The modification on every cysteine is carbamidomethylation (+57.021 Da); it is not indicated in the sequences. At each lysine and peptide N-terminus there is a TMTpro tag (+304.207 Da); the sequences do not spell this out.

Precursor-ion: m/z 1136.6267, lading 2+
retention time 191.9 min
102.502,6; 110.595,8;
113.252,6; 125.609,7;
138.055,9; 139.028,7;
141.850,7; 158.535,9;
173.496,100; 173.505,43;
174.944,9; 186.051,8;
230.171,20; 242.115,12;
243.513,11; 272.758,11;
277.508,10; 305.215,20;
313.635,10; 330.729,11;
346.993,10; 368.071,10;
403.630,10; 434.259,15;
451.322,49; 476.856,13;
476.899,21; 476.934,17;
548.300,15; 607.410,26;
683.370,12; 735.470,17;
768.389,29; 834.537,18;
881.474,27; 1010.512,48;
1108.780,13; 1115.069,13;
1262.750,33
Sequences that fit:
* ENYGIEPTMVVQGVK	99%
Mods: only the fixed ones
Theoretical neutral mass: 2271.2430 Da
Explained intensity: 43%
Bonds covered: 9 of 14
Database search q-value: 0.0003
Source protein: Ubiquitin-like modifier-activating enzyme 6 (Uba6, Q8C7R4)
Organism: Mus musculus
Stretches of unproven order: Y3-G4, P7-V10, G13-V14
Labelled peaks:
- 305.215: whole tag
- 434.259: b1
- 451.322: y1
- 548.300: b2
- 607.410: y3
- 683.370: a3
- 735.470: y4
- 768.389: b4
- 834.537: y5
- 881.474: b5
- 1010.512: b6
- 1262.750: y9

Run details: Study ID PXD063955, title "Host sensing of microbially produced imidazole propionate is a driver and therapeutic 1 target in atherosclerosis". The sample was prepared from Mus musculus. Enzymatic digestion was performed using trypsin. Mass spectrometer Orbitrap Fusion, fragmentation HCD.